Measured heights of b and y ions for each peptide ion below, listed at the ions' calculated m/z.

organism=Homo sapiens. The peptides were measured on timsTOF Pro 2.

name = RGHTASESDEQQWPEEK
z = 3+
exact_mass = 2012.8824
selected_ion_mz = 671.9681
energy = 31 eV
m/z | rel_int | label
:-: | :-: | :-:
351.1888 | 24 | b3
370.1777 | 56 | b7++
452.2365 | 41 | b4
471.2072 | 56 | b9++
472.7273 | 53 | y7++
502.2508 | 100 | y4
523.2736 | 17 | b5
535.7285 | 53 | b10++
594.7620 | 43 | y9++
599.7578 | 54 | b11++
610.3056 | 24 | b6
663.7871 | 44 | b12++
688.3301 | 63 | y5
739.3482 | 26 | b7
756.8267 | 50 | b13++
805.3531 | 60 | b14++
816.3887 | 35 | y6
826.3802 | 41 | b8
941.4072 | 38 | b9
944.4472 | 40 | y7
1070.4497 | 31 | b10
1073.4899 | 25 | y8
1188.5167 | 34 | y9
1198.5083 | 27 | b11
1326.5669 | 21 | b12
$$$$

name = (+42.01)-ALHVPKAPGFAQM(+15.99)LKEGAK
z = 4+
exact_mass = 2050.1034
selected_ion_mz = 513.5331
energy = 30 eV
m/z | rel_int | label
:-: | :-: | :-:
364.1979 | 68 | b3
404.2140 | 64 | y4
428.7556 | 90 | b8++
460.7471 | 20 | y8++
463.2664 | 71 | b4
496.2657 | 60 | y9++
532.3090 | 85 | y5
560.3191 | 79 | b5
566.3191 | 100 | b11++
569.7999 | 65 | y10++
598.3106 | 64 | y11++
645.3930 | 71 | y6
646.8370 | 66 | y12++
746.4030 | 61 | y14++
759.4512 | 41 | b7
792.4284 | 60 | y7
794.9294 | 80 | y15++
844.4636 | 64 | y16++
856.5040 | 7 | b8
920.4870 | 20 | y8
991.5241 | 82 | y9
1131.6310 | 33 | b11
$$$$

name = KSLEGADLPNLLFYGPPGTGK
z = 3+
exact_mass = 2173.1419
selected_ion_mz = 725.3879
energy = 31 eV
m/z | rel_int | label
:-: | :-: | :-:
362.2034 | 54 | y4
458.2609 | 30 | b4
459.2562 | 27 | y5
513.2667 | 54 | b10++
518.7767 | 46 | y10++
556.3090 | 51 | y6
569.8088 | 77 | b11++
575.3188 | 51 | y11++
586.3195 | 31 | b6
613.3304 | 97 | y7
626.3508 | 36 | b12++
680.8666 | 52 | y13++
699.8850 | 40 | b13++
701.3464 | 29 | b7
776.3937 | 100 | y8
781.4167 | 38 | b14++
809.9274 | 26 | b15++
814.4305 | 35 | b8
923.4622 | 95 | y9
923.4727 | 32 | y18++
1025.5262 | 54 | b10
1036.5463 | 28 | y10
1138.6102 | 40 | b11
1251.6943 | 23 | b12
1263.6732 | 28 | y12
$$$$

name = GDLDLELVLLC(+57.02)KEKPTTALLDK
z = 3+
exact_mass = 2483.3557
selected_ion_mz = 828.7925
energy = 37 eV
m/z | rel_int | label
:-: | :-: | :-:
401.1667 | 94 | b4
488.3079 | 30 | y4
493.7977 | 51 | y9++
514.2507 | 46 | b5
559.3450 | 19 | y5
643.2933 | 34 | b6
702.3818 | 48 | y12++
756.3774 | 24 | b7
758.9238 | 56 | y13++
815.4658 | 82 | y14++
855.4458 | 23 | b8
858.4931 | 47 | y8
865.0001 | 100 | y15++
921.5421 | 47 | y16++
968.5299 | 24 | b9
986.0634 | 70 | y17++
986.5881 | 29 | y9
1042.6055 | 54 | y18++
1055.5769 | 34 | b19++
1100.1189 | 35 | y19++
1115.6306 | 39 | y10
1156.6609 | 41 | y20++
1243.7256 | 19 | y11
1498.7821 | 39 | b13
$$$$

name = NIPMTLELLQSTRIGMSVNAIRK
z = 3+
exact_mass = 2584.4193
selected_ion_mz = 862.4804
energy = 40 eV
m/z | rel_int | label
:-: | :-: | :-:
456.2275 | 38 | b4
670.3593 | 34 | b6
716.9063 | 35 | y13++
780.9355 | 40 | y14++
787.4785 | 26 | y7
799.4019 | 30 | b7
837.4776 | 38 | y15++
894.0197 | 46 | y16++
918.5189 | 28 | y8
958.5410 | 44 | y17++
975.5404 | 18 | y9
1015.0829 | 50 | y18++
1065.6068 | 38 | y19++
1131.1271 | 25 | y20++
1142.1136 | 45 | b21++
1179.6534 | 100 | y21++
1673.9479 | 13 | y15
$$$$

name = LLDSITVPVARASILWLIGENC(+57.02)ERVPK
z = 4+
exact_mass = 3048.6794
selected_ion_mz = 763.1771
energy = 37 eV
m/z | rel_int | label
:-: | :-: | :-:
342.2024 | 43 | b3
542.3184 | 30 | b5
544.7613 | 70 | y9++
601.3033 | 95 | y10++
643.3661 | 56 | b6
657.8453 | 93 | y11++
868.5089 | 30 | b16++
902.4512 | 74 | y7
1031.4939 | 86 | y8
1056.5728 | 16 | y18++
1088.5153 | 56 | y9
1106.1069 | 56 | y19++
1154.6333 | 93 | y20++
1201.5994 | 70 | y10
1204.1676 | 100 | y21++
1500.7628 | 57 | y12
$$$$

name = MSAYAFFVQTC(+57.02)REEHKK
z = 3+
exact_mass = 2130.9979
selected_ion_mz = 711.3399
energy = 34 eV
m/z | rel_int | label
:-: | :-: | :-:
219.0798 | 23 | b2
275.2078 | 76 | y2
290.1169 | 38 | b3
453.1802 | 43 | b4
493.7455 | 27 | y7++
524.2173 | 10 | b5
541.3093 | 27 | y4
544.2693 | 27 | y8++
608.2986 | 18 | y9++
657.8328 | 38 | y10++
671.2858 | 18 | b6
731.3670 | 46 | y11++
804.9012 | 27 | y12++
818.3542 | 19 | b7
826.4530 | 16 | y6
840.4197 | 51 | y13++
921.9514 | 80 | y14++
957.4700 | 100 | y15++
1000.9860 | 22 | y16++
1215.5898 | 16 | y9
1314.6583 | 18 | y10
$$$$

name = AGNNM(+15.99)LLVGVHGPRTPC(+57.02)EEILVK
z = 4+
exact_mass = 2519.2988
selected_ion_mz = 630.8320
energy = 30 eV
m/z | rel_int | label
:-: | :-: | :-:
504.1871 | 61 | b5
671.3634 | 81 | y11++
699.8741 | 67 | y12++
730.3552 | 59 | b7
768.4036 | 70 | y13++
846.4485 | 50 | y15++
886.4451 | 52 | b9
952.5248 | 87 | y17++
987.5179 | 65 | y8
1009.0668 | 100 | y18++
1138.0697 | 57 | b21++
$$$$

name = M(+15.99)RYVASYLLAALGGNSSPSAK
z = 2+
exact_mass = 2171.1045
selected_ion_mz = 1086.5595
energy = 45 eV
m/z | rel_int | label
:-: | :-: | :-:
489.2667 | 82 | y5
576.2988 | 100 | y6
917.4687 | 34 | y10
1000.4921 | 65 | b8
1255.6504 | 49 | b11
$$$$

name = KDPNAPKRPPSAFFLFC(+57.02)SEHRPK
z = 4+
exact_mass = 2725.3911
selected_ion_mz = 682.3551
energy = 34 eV
m/z | rel_int | label
:-: | :-: | :-:
244.1292 | 58 | b2
244.1656 | 44 | y2
333.6877 | 70 | y5++
341.1819 | 45 | b3
377.2037 | 67 | y6++
400.2667 | 53 | y3
454.2591 | 92 | b8++
455.2249 | 30 | b4
457.2191 | 67 | y7++
526.2620 | 51 | b5
530.7533 | 63 | y8++
537.3256 | 50 | y4
551.3118 | 85 | b10++
587.2953 | 68 | y9++
630.3464 | 59 | b12++
660.8295 | 74 | y10++
666.3682 | 55 | y5
703.8806 | 100 | b13++
751.4097 | 5 | b7
753.4002 | 56 | y6
769.8823 | 31 | y12++
777.4148 | 38 | b14++
813.3983 | 48 | y13++
833.9568 | 57 | b15++
861.9247 | 58 | y14++
907.4910 | 57 | b16++
907.5108 | 28 | b8
910.4510 | 52 | y15++
913.4308 | 40 | y7
987.5063 | 43 | b17++
1031.0223 | 39 | b18++
1052.5491 | 52 | y17++
1060.4993 | 46 | y8
1101.0754 | 36 | y18++
1101.6163 | 23 | b10
1136.5940 | 44 | y19++
1173.5834 | 23 | y9
1193.6155 | 5 | y20++
1320.6517 | 41 | y10
1467.7202 | 25 | y11
$$$$

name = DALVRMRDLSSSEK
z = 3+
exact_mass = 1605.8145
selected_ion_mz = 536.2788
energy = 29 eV
m/z | rel_int | label
:-: | :-: | :-:
276.1554 | 54 | y2
300.1554 | 31 | b3
421.7369 | 45 | b7++
450.2195 | 22 | y4
479.2504 | 44 | b8++
537.2515 | 20 | y5
555.3250 | 25 | b5
579.3084 | 42 | b10++
622.8244 | 66 | b11++
650.3356 | 100 | y6
666.3405 | 58 | b12++
710.8824 | 39 | y12++
730.8618 | 80 | b13++
746.4011 | 48 | y13++
765.3625 | 52 | y7
957.4935 | 10 | b8
$$$$

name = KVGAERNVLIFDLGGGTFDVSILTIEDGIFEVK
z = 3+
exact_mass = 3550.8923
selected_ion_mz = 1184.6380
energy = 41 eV
m/z | rel_int | label
:-: | :-: | :-:
375.2238 | 82 | y3
522.2922 | 61 | y4
671.8775 | 100 | b12++
813.9517 | 6 | b16++
936.4673 | 49 | y8
995.5233 | 64 | b19++
1049.5514 | 46 | y9
1145.1155 | 69 | b22++
1150.5990 | 42 | y10
1201.6576 | 64 | b23++
1263.6831 | 32 | y11
1308.7234 | 51 | b25++
$$$$

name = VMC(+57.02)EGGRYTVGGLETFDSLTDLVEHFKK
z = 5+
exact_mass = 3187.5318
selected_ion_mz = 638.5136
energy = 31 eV
m/z | rel_int | label
:-: | :-: | :-:
231.1162 | 62 | b2
275.2078 | 13 | y2
391.1468 | 55 | b3
422.2762 | 47 | y3
508.2822 | 70 | y8++
527.7259 | 74 | b9++
558.8060 | 42 | y9++
559.3351 | 74 | y4
577.2109 | 36 | b5
615.3481 | 100 | y10++
634.2816 | 65 | b12++
658.8641 | 22 | y11++
688.3777 | 40 | y5
716.3776 | 81 | y12++
787.4461 | 47 | y6
789.9117 | 81 | y13++
790.3334 | 34 | b7
805.8687 | 59 | b15++
840.4356 | 69 | y14++
900.5302 | 32 | y7
953.3968 | 51 | b8
980.4324 | 38 | b18++
1015.5571 | 23 | y8
1018.5204 | 38 | y18++
1054.4445 | 21 | b9
1116.6047 | 34 | y9
1153.5129 | 17 | b10
1229.6888 | 11 | y10
1267.5558 | 23 | b12
1316.7208 | 15 | y11
1380.6399 | 22 | b13
1431.7478 | 16 | y12
$$$$